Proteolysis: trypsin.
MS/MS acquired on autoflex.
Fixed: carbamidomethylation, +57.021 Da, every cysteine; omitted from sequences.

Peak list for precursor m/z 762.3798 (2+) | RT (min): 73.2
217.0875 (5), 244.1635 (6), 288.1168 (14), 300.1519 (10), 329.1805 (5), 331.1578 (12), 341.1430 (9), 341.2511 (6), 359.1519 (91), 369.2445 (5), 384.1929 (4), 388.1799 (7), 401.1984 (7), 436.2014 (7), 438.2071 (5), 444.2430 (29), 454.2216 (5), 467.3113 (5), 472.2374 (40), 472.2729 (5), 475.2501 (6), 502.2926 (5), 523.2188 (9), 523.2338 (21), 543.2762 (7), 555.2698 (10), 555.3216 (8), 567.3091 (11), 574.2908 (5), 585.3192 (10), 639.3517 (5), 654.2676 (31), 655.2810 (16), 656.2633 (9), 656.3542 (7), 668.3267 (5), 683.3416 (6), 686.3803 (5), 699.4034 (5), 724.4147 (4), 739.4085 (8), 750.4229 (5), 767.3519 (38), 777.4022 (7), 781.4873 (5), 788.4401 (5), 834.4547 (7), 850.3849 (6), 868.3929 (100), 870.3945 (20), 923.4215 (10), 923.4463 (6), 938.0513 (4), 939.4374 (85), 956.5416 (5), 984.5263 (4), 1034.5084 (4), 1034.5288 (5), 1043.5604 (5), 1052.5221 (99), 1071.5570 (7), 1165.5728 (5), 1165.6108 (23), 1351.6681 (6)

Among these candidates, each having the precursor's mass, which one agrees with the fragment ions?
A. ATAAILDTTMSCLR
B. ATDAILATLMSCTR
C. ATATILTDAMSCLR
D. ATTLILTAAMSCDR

ATDAILATLMSCTR, labeled B.

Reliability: 0.99
Annotated peaks: 288.1168 [b3]; 300.1519 [internal DAI]; 331.1578 [a4]; 341.1430 [b4-18]; 359.1519 [b4]; 436.2014 [y3]; 444.2430 [a5]; 454.2216 [b5-18]; 472.2374 [b5]; 523.2338 [y4]; 567.3091 [b6-18]; 574.2908 [y10-18^2]; 585.3192 [b6]; 654.2676 [y5]; 656.3542 [b7]; 739.4085 [b8-18]; 767.3519 [y6]; 850.3849 [y7-18]; 868.3929 [y7]; 939.4374 [y8]; 1034.5084 [y9-18]; 1052.5221 [y9]; 1165.6108 [y10]; 1351.6681 [y12]